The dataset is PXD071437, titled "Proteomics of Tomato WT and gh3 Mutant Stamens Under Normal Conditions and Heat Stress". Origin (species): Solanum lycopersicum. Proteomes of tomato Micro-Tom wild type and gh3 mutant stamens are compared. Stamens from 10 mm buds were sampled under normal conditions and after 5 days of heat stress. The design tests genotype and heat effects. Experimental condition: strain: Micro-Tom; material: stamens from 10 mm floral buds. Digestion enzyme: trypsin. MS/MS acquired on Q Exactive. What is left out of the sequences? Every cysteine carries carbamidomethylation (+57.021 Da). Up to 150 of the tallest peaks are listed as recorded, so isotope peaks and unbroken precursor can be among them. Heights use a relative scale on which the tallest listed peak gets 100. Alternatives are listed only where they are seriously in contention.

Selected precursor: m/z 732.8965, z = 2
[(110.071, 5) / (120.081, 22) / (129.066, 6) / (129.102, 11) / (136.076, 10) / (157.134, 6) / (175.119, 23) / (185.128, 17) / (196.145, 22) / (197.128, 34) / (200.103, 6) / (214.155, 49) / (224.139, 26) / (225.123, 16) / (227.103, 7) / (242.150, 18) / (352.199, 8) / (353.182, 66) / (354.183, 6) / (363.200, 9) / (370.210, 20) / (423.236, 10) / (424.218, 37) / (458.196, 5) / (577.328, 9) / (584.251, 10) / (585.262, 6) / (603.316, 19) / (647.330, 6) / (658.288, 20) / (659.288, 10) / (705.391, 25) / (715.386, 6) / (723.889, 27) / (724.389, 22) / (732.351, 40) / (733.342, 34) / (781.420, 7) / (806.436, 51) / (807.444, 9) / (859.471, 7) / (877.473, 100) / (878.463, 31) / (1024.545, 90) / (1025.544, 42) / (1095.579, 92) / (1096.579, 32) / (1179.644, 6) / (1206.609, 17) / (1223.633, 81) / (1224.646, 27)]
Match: QLQAFATQTLTSR (0.99)
Mass error: +3.6 ppm
Species: Solanum lycopersicum
Precursor neutral mass: 1463.778 Da
Order not shown by the fragments: Q1-L2, T9-L10, T11-S12
Interpreted peaks: 877.473 y(8), 1095.579 y(10), 1024.545 y(9), 1223.633 y(11), 353.182 b(3)-NH3, 806.436 y(7), 214.155 a(2), 1025.544 y(9) M+1, 424.218 b(4)-NH3, 1096.579 y(10) M+1, 1224.646 y(11) M+1, 723.889 precursor-H2O(2+), 224.139 b(2)-H2O, 705.391 y(6), 175.119 y(1), 120.081 immonium F, 724.389 precursor-H2O(2+) M+1, 370.210 b(3), 603.316 y(11)-H2O(2+), 242.150 b(2), 1206.609 y(11)-NH3, 225.123 b(2)-NH3, 423.236 b(4)-H2O, 807.444 y(7) M+1, 363.200 y(3), 577.328 y(5), 352.199 b(3)-H2O, 859.471 y(8)-H2O, 200.103 internal-QA, 354.183 b(3)-NH3 M+1